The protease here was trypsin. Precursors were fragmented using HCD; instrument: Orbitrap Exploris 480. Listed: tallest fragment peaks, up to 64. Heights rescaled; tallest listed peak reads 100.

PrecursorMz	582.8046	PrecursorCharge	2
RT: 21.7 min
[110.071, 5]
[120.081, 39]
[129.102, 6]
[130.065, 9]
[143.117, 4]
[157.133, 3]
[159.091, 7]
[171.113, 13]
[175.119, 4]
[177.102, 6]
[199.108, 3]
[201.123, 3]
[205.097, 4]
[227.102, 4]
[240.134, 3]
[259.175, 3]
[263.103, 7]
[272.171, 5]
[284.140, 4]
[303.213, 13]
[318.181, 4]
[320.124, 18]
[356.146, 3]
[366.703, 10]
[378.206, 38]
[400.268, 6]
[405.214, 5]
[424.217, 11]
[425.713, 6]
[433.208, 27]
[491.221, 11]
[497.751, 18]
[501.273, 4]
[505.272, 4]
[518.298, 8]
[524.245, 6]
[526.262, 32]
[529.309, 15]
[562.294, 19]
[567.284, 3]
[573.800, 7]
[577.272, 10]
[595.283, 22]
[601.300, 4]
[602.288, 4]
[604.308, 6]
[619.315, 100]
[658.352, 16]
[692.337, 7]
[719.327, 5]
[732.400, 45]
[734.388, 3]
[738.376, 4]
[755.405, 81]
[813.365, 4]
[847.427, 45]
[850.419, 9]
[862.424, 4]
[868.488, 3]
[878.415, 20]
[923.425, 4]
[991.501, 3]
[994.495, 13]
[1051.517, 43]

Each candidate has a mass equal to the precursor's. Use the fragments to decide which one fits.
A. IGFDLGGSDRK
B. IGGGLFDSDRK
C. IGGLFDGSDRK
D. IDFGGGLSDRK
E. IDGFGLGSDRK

Answer: A

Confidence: very high
Labelled peaks:
303.21,y2
505.27,y4
562.29,y5
619.32,y6
732.40,y7
366.70,y7 2+
847.43,y8
424.22,y8 2+
994.50,y9
497.75,y9 2+
1051.52,y10
526.26,y10 2+
171.11,b2
318.18,b3
433.21,b4
129.10,y1-H2O
601.30,y6-H2O
602.29,y6-NH3
143.12,a2
405.21,a4
573.80,precursor-H2O 2+
177.10,int. GF-CO
205.10,int. GF
263.10,int. FD
320.12,int. GFD
120.08,imm. F